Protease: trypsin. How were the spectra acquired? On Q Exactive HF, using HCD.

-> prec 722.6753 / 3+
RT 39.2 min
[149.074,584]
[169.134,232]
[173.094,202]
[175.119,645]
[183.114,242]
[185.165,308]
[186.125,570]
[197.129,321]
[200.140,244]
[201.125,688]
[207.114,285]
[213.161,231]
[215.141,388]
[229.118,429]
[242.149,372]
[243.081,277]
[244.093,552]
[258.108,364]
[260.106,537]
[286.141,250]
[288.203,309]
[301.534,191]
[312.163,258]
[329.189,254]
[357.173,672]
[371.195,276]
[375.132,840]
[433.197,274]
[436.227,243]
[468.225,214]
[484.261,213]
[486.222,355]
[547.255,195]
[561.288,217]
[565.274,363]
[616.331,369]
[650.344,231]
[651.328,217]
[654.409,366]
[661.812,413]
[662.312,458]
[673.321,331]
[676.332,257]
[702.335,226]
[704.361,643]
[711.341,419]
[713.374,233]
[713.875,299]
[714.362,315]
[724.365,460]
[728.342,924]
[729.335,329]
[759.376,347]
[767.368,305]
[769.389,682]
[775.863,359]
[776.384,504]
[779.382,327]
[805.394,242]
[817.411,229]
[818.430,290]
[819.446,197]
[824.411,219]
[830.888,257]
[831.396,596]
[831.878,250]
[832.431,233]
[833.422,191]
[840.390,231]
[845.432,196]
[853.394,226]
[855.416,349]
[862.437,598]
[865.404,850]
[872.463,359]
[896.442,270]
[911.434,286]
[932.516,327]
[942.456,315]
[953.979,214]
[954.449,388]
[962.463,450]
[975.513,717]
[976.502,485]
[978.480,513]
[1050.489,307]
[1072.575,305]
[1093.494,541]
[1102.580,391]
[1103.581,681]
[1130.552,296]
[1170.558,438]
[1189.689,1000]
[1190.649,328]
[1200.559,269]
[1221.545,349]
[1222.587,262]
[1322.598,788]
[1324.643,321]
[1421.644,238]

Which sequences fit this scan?
MQDLQEVTQDLHYENFR (confidence 99%)

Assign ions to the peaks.
- 728.342: y5
- 865.404: y6
- 375.132: b3
- 1322.598: y10
- 357.173: internal-QDL
- 175.119: y1
- 831.396: y13-17^2
- 1093.494: y8
- 260.106: b2
- 978.480: y7
- 662.312: y10^2 13C
- 711.341: y11^2
- 661.812: y10^2
- 565.274: y4
- 775.863: y12^2
- 1221.545: y9
- 243.081: b2-17
- 371.195: internal-LQE
- 433.197: y6^2
- 896.442: y14^2
- 830.888: y13-18^2
- 436.227: y3
- 1421.644: b12-17
- 702.335: y11-18^2
- 547.255: y8^2

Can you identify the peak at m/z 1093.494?
The peak at m/z 1093.494 is y8: the last 8 residues (DLHYENFR), charge 1+.

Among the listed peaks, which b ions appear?
b2 and b3.

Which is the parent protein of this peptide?
Septin-2 (SEPTIN2, Q15019), residues 284 to 300.

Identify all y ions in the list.
y1, y3, y4, y5, y6, y7, y8, y9, y10, y11, y12 and y14.